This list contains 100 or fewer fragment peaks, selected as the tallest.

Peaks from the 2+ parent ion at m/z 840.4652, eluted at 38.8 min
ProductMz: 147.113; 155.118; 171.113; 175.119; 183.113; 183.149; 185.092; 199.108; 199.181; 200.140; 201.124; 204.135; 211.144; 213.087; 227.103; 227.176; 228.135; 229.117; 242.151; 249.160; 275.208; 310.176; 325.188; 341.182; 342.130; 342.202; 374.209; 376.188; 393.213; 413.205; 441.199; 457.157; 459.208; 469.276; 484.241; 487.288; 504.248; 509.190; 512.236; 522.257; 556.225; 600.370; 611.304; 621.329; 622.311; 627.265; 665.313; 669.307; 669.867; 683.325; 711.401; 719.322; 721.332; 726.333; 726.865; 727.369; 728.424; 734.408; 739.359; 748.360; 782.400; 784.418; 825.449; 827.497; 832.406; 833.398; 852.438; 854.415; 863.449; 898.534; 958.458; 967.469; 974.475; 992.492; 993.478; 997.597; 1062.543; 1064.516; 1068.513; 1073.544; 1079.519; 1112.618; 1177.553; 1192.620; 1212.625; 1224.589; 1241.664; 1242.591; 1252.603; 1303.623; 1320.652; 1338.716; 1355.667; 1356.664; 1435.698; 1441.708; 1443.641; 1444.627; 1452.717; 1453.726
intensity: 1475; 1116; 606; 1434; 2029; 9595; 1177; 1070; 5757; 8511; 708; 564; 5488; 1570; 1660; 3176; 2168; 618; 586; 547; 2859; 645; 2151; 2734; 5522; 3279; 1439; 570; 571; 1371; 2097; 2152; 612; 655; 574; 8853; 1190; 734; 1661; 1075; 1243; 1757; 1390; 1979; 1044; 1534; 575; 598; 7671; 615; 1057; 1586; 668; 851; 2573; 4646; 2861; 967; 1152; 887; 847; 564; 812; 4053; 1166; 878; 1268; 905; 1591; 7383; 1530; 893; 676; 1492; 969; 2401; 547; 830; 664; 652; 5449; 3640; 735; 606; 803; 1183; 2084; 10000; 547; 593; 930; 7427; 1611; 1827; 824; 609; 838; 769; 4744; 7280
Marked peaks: y_1 (147.113) | y_2 (275.208) | y_4 (487.288) | y_5 (600.370) | y_6 (728.424) | y_7 (827.497) | y_8 (898.534) | y_9 (997.597) | y_10 (1112.618) | y_11 (1241.664) | y_11++ (621.329) | y_12 (1338.716) | y_12++ (669.867) | y_13 (1453.726) | y_13++ (727.369) | b_2 (227.176) | b_3 (342.202) | b_6 (683.325) | b_7 (782.400) | y_4-H2O (469.276) | y_6-NH3 (711.401) | b_6-H2O (665.313) | b_10-H2O (1062.543) | a_2 (199.181) | internal PDK (341.182) | internal DPE (342.130) | internal PEDV (441.199) | internal DPED (457.157) | internal PEDVA (512.236) | internal PEDVAV (611.304)
Proposed sequence: LLDPEDVAVQLPDKK (99%)
Formula: C75H126N18O25
Monoisotopic mass: 1678.9142 Da
Mass error: +1.0 ppm
Backbone bonds with an ion: 12 of 14
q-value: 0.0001
Taxon: Homo sapiens
Measured neutral mass: 1678.916 Da

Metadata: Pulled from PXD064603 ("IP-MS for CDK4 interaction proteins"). The sample under study is from Homo sapiens. The sample: strain: HEK-293T; material: cells; genotype: Flag empty vector; treatment: anti-Flag immunoprecipitation; time: 48 h after transfection; extract: Flag M2-agarose pull-down, SDS-PAGE. The digesting enzyme was trypsin. Which instrument and fragmentation? Orbitrap Fusion Lumos and HCD.